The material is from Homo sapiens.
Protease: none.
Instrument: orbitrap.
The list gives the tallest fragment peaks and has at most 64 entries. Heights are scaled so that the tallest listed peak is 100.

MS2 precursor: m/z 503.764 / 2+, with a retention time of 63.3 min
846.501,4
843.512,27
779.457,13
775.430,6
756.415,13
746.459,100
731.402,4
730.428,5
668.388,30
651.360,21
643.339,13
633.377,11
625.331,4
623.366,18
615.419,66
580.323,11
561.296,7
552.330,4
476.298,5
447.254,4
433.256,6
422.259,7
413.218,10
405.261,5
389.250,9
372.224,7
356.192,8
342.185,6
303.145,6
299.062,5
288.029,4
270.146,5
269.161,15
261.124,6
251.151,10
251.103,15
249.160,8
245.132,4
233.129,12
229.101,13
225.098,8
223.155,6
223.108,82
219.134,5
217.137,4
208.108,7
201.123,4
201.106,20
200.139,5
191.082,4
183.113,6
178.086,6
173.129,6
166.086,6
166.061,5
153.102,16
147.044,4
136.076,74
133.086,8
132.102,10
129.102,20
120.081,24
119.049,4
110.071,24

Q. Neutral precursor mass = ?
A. Multiplying (m/z − 1.00728) by 2 gives a neutral mass of 1005.513 Da.

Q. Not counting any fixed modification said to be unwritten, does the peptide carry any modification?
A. No reportable modification.

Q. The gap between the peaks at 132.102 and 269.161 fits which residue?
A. The gap equals 137.059 and corresponds to histidine (H), which has a residue mass of 137.059.

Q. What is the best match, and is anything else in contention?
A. SYLSSLSHL [99%]

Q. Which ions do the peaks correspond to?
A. 110.071 -> immonium H, 132.102 -> y1, 136.076 -> immonium Y, 223.108 -> a2, 251.103 -> b2, 251.151 -> y2-H2O, 269.161 -> y2, 356.192 -> y3, 625.331 -> y6-H2O, 643.339 -> y6, 756.415 -> y7

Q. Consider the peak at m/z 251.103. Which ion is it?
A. Identity of m/z 251.103: b2 - the first 2 residues (SY), charge 1+.

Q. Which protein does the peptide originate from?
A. Phospholipid-transporting ATPase IF (ATP11B, Q9Y2G3), residues 451 to 459.

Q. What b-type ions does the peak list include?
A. b2.

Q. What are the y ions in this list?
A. y1, y2, y3, y6 and y7.